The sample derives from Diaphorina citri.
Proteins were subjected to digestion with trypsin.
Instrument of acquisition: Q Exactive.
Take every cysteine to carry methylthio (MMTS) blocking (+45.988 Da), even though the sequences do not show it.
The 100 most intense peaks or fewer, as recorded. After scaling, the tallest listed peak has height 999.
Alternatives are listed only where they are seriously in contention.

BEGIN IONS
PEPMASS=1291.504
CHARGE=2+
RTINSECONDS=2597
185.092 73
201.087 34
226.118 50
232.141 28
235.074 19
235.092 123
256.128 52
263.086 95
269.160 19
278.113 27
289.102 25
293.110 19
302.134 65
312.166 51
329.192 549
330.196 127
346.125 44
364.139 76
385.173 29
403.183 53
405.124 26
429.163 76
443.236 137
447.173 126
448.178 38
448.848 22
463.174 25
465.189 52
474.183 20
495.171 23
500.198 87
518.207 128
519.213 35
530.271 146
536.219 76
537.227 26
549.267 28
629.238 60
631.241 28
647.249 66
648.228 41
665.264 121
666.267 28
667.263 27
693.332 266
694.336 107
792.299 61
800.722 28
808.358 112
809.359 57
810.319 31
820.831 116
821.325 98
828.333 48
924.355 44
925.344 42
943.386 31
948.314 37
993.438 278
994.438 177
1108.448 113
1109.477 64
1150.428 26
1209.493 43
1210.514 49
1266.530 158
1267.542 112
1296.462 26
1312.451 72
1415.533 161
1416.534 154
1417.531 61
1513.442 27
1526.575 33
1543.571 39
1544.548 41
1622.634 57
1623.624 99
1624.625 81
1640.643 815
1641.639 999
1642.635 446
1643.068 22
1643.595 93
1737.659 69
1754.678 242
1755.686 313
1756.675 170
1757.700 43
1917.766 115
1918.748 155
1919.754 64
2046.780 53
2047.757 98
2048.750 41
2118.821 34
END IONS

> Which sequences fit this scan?
* CITTAEYNPQCGTDGQDYSNPGR, probability 0.99

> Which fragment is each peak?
{"1641.64": "y15+ isotope", "1640.64": "y15+", "329.19": "y3+", "1642.64": "y15+ 2nd isotope", "1755.69": "y16+ isotope", "993.44": "y9+", "693.33": "y6+", "1754.68": "y16+", "994.44": "y9+ isotope", "1756.68": "y16+ 2nd isotope", "1415.53": "y13+", "1266.53": "y12+", "1416.53": "y13+ isotope", "530.27": "y5+", "443.24": "y4+", "518.21": "b5-H2O+", "330.20": "y3+ isotope", "447.17": "b4-H2O+", "235.09": "a2+", "665.26": "b6+", "820.83": "y15++", "1917.77": "y17+", "1108.45": "y10+", "808.36": "y7+", "1267.54": "y12+ isotope", "694.34": "y6+ isotope", "1623.62": "y15-NH3+", "263.09": "b2+", "1624.63": "y15-NH3+ isotope", "364.14": "b3+", "536.22": "b5+", "1737.66": "y16-NH3+", "647.25": "b6-H2O+", "302.13": "int(TAE)", "1417.53": "y13+ 2nd isotope", "1622.63": "y15-H2O+", "809.36": "y7+ isotope", "2046.78": "y18+", "403.18": "int(TTAE)", "465.19": "b4+", "312.17": "y3-NH3+", "226.12": "int(PQ)", "828.33": "b7+", "924.36": "b8-H2O+", "346.13": "b3-H2O+", "1209.49": "y11+", "925.34": "b8-NH3+", "1543.57": "y14+", "448.18": "b4-H2O+ isotope", "519.21": "b5-H2O+ isotope", "201.09": "int(AE)", "1526.58": "y14-NH3+", "810.32": "b7-H2O+", "232.14": "y2+", "666.27": "b6+ isotope", "278.11": "int(YN)", "537.23": "b5+ isotope"}

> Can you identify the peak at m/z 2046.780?
It is y18+ at m/z 2046.780: the last 18 residues (EYNPQCGTDGQDYSNPGR), charge 1+.

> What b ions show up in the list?
b2, b3, b4, b5, b6 and b7.

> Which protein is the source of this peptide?
Wiskott-Aldrich syndrome protein family member 2 (LOC103507255, A0A3Q0INT8), residues 164 to 186.